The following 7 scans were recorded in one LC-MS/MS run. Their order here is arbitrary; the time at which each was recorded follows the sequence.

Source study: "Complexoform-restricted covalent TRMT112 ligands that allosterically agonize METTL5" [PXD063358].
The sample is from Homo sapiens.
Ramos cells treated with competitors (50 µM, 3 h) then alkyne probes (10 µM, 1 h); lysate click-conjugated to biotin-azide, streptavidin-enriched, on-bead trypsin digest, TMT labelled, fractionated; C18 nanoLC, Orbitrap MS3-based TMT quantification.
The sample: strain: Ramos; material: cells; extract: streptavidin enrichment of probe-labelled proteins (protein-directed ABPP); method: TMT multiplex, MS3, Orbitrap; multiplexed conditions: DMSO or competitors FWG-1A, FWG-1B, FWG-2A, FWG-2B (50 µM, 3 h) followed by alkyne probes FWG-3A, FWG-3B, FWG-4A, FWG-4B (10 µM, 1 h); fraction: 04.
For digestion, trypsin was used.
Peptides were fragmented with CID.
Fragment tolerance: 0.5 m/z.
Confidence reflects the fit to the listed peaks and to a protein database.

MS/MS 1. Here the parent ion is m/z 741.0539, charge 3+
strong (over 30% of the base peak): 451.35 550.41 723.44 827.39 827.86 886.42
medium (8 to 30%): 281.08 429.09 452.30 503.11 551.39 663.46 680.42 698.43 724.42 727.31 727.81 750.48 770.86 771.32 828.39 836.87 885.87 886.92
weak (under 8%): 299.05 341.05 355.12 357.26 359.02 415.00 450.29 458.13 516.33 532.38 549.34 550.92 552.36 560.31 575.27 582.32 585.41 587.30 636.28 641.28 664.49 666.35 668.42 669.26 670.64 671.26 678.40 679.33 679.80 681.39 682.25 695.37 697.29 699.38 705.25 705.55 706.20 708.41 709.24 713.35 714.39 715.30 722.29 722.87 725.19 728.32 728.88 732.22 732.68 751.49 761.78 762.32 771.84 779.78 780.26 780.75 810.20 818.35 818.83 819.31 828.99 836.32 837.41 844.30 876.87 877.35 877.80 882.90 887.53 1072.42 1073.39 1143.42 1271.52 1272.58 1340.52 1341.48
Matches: {"DNEVEQEDLAQSLSLVK(+304.21)": 0.99}
Interpreted peaks:
359.02 → b3
451.35 → y1
452.30 → y1 M+1
458.13 → b4
550.41 → y2
587.30 → b5
663.46 → y3
664.49 → y3 M+1
697.29 → b6-H2O
727.31 → b13-H2O 2+
750.48 → y4
751.49 → y4 M+1
770.86 → b14-H2O 2+
827.86 → b15-H2O 2+
836.87 → b15 2+
844.30 → b7
886.42 → b16 2+
1072.42 → b9
1073.39 → b9 M+1
1143.42 → b10
1271.52 → b11
1272.58 → b11 M+1
tR = 105.4 min

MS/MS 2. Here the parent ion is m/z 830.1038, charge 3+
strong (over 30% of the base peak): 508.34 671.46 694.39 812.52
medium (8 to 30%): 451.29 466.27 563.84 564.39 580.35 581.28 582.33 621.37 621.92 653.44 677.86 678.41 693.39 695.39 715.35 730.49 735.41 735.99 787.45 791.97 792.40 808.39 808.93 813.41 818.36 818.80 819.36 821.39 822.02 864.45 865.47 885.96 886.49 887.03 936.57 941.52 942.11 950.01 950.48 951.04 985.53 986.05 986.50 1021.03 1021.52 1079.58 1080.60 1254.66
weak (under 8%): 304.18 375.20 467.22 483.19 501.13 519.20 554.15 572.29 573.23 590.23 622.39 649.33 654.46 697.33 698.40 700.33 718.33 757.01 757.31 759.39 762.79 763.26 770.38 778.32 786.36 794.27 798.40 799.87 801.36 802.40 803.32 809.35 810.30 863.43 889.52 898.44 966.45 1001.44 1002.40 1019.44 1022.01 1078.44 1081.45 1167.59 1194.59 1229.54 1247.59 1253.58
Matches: {"SDSGTAAQTSLDIDK(+304.21)NEK(+304.21)": 0.99}
Interpreted peaks:
451.29 → y1
519.20 → b6
563.84 → y4 2+
572.29 → b7-H2O
580.35 → y2
590.23 → b7
621.37 → y5 2+
677.86 → y6 2+
694.39 → y3
695.39 → y3 M+1
700.33 → b8-H2O
718.33 → b8
735.41 → y7 2+
791.97 → y8 2+
886.49 → y10 2+
950.48 → y11 2+
985.53 → y12 2+
1001.44 → b11-H2O
1002.40 → b11-H2O M+1
1021.52 → y13 2+
1247.59 → b13
tR = 42.1 min

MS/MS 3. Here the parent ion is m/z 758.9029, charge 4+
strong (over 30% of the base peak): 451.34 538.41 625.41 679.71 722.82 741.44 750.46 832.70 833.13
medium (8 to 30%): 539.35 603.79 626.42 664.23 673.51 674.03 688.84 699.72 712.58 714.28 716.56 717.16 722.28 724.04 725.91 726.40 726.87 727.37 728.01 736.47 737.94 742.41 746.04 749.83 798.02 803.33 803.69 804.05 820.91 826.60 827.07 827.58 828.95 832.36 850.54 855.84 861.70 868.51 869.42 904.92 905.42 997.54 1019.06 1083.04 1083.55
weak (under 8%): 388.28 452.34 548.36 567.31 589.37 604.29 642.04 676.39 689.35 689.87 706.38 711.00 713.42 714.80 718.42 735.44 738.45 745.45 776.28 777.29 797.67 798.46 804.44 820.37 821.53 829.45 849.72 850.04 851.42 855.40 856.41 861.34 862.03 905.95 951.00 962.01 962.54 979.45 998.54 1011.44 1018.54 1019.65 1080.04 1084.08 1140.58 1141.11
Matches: {"DK(+304.21)QQAEENEK(+304.21)NLEDQSSK(+304.21)": 0.99}
Interpreted peaks:
451.34 → y1
452.34 → y1 M+1
538.41 → y2
539.35 → y2 M+1
548.36 → b2
625.41 → y3
626.42 → y3 M+1
676.39 → b3
679.71 → b12 3+
688.84 → b9 2+
722.82 → b13 3+
735.44 → y4-H2O
736.47 → y4-NH3
828.95 → y9 2+
832.70 → b16 3+
868.51 → y5
869.42 → y5 M+1
904.92 → b10 2+
962.01 → b11 2+
997.54 → y6
998.54 → y6 M+1
1018.54 → b12 2+
1083.55 → b13 2+
1140.58 → b14 2+
tR = 28.9 min

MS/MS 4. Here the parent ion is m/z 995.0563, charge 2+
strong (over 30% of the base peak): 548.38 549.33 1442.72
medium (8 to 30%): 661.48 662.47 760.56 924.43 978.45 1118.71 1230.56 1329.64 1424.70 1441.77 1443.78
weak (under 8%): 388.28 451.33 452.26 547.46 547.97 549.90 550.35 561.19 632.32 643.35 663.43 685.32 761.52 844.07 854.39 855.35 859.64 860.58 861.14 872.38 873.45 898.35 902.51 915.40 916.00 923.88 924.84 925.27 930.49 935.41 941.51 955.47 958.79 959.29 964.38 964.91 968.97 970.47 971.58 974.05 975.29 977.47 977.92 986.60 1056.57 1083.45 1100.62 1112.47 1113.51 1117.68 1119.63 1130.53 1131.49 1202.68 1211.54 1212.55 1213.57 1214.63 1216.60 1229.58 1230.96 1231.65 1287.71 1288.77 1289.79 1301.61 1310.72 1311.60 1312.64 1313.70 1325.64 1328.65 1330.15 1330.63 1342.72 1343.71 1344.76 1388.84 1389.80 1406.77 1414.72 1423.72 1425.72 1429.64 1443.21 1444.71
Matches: {"VEGTDVTGIEEVVIPK(+304.21)": 0.99}
Interpreted peaks:
451.33 → y1
452.26 → y1 M+1
548.38 → y2
549.33 → y2 M+1
661.48 → y3
662.47 → y3 M+1
760.56 → y4
761.52 → y4 M+1
859.64 → y5
872.38 → b9
1117.68 → y7
1130.53 → b11
1211.54 → b12-H2O
1229.58 → b12
1287.71 → y9
1310.72 → b13-H2O
1328.65 → b13
1423.72 → b14-H2O
1424.70 → b14-NH3
1425.72 → b14-NH3 M+1
1441.77 → b14
tR = 98.5 min

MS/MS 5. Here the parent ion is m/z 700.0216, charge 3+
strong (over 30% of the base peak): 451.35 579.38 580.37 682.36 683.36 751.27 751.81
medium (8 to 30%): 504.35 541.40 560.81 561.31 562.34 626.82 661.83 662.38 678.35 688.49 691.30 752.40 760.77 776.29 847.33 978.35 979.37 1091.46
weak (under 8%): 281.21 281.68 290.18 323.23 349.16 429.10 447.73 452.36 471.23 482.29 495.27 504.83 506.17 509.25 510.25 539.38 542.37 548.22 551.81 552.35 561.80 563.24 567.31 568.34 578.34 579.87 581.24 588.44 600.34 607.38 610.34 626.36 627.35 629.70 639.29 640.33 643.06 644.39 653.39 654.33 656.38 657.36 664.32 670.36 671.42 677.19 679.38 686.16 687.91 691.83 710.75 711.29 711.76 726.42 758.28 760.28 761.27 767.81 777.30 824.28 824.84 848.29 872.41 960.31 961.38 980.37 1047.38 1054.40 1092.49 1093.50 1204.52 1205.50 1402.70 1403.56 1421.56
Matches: {"TDSDEEVAMLLDTVQK(+304.21)": 0.99}
Interpreted peaks:
451.35 → y1
452.36 → y1 M+1
504.35 → y6 2+
548.22 → b5
560.81 → y7 2+
579.38 → y2
626.82 → y8 2+
662.38 → y9 2+
677.19 → b6
678.35 → y3
679.38 → y3 M+1
751.81 → b14-H2O 2+
758.28 → b7-H2O
760.77 → b14 2+
776.29 → b7
777.30 → b7 M+1
847.33 → b8
848.29 → b8 M+1
960.31 → b9-H2O
978.35 → b9
979.37 → b9 M+1
1091.46 → b10
1092.49 → b10 M+1
1204.52 → b11
1205.50 → b11 M+1
tR = 120.0 min

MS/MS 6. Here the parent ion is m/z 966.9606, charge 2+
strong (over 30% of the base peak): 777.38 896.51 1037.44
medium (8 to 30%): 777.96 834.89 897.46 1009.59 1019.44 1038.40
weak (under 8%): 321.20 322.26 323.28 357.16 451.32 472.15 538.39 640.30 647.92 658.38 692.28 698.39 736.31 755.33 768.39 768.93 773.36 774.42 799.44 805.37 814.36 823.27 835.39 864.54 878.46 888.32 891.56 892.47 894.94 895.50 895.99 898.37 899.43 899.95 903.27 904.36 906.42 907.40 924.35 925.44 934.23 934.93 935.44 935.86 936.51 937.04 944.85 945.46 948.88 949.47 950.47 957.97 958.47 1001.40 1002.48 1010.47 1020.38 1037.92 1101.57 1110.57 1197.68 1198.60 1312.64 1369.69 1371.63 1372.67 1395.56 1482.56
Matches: {"TYDPSGDSTLPTC(+57.02)SK(+304.21)": 0.99}
Interpreted peaks:
451.32 → y1
538.39 → y2
698.39 → y3
736.31 → b7
768.39 → y12-H2O 2+
777.38 → y12 2+
823.27 → b8
834.89 → y13 2+
878.46 → y5-H2O
896.51 → y5
897.46 → y5 M+1
906.42 → b9-H2O
907.40 → b9-H2O M+1
924.35 → b9
925.44 → b9 M+1
957.97 → p-H2O 2+
1009.59 → y6
1010.47 → y6 M+1
1019.44 → b10-H2O
1020.38 → b10-H2O M+1
1037.44 → b10
1110.57 → y7
1197.68 → y8
1198.60 → y8 M+1
tR = 36.9 min

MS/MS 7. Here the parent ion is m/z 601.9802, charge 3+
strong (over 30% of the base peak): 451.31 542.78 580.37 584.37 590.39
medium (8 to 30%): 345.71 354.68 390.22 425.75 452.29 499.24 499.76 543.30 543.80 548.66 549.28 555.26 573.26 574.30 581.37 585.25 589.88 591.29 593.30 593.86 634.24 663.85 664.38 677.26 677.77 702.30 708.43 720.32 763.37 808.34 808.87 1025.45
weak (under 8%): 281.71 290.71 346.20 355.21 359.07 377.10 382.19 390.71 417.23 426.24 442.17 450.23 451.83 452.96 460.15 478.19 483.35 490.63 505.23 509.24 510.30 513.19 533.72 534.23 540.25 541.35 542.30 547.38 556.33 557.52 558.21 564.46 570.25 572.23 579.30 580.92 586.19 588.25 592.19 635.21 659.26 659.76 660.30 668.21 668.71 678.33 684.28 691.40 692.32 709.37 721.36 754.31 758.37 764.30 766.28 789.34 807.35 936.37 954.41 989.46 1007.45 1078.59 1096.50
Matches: {"STTSTIESFAAQEK(+304.21)": 0.99}
Interpreted peaks:
354.68 → y3 2+
377.10 → b4
390.22 → y4 2+
425.75 → y5 2+
451.31 → y1
460.15 → b5-H2O
478.19 → b5
499.24 → y6 2+
542.78 → y7 2+
548.66 → b11 2+
573.26 → b6-H2O
580.37 → y2
663.85 → y9 2+
677.77 → b13 2+
691.40 → y3-NH3
702.30 → b7-H2O
708.43 → y3
709.37 → y3 M+1
720.32 → b7
721.36 → b7 M+1
807.35 → b8
808.34 → y12 2+
954.41 → b9
1025.45 → b10
1096.50 → b11
tR = 62.8 min